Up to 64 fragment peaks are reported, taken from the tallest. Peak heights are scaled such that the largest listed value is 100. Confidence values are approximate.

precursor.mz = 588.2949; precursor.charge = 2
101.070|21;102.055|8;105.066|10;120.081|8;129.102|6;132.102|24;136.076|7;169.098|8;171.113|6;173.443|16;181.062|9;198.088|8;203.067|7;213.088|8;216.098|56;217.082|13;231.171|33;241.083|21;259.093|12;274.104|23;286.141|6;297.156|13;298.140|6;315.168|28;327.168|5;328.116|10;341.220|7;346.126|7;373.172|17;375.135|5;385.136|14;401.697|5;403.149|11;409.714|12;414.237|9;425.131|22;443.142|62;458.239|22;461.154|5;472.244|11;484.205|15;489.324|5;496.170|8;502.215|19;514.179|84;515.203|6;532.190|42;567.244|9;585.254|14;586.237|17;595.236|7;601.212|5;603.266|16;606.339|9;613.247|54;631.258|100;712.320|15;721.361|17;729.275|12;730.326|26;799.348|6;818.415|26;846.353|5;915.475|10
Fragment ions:
101.07	Q immonium
102.06	a1+
132.10	y1+
171.11	AV internal
198.09	SQ-H2O internal
203.07	SD internal
216.10	SQ internal
217.08	ES internal
231.17	y2+
241.08	b2-H2O+
259.09	b2+
274.10	SDA internal
286.14	DAV internal
297.16	VSQ-H2O internal
315.17	VSQ internal
328.12	b3-H2O+
341.22	y3-H2O+
346.13	b3+
373.17	SDAV internal
403.15	ESDA internal
414.24	VVSQ internal
443.14	b4-H2O+
461.15	b4+
514.18	b5-H2O+
532.19	b5+
603.27	a6+
613.25	b6-H2O+
631.26	b6+
712.32	b7-H2O+
730.33	b7+
799.35	b8-H2O+
Peptide: EESDAVVSQVL
ID confidence: secure
Other contenders: none found
Mods: none
Formula: C49H82N12O21
Mass error: +3.0 ppm
Bonds covered: 8 of 10
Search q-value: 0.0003
Source protein: Charged multivesicular body protein 2a (CHMP2A, O43633)
Precursor neutral mass: 1174.575 Da
Order not fixed by the main ion series: S8-Q9

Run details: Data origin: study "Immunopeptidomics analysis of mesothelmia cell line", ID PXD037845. Organism(s): Homo sapiens. These are peptides measured without any protease digest. The mass spectrometer was Orbitrap Fusion.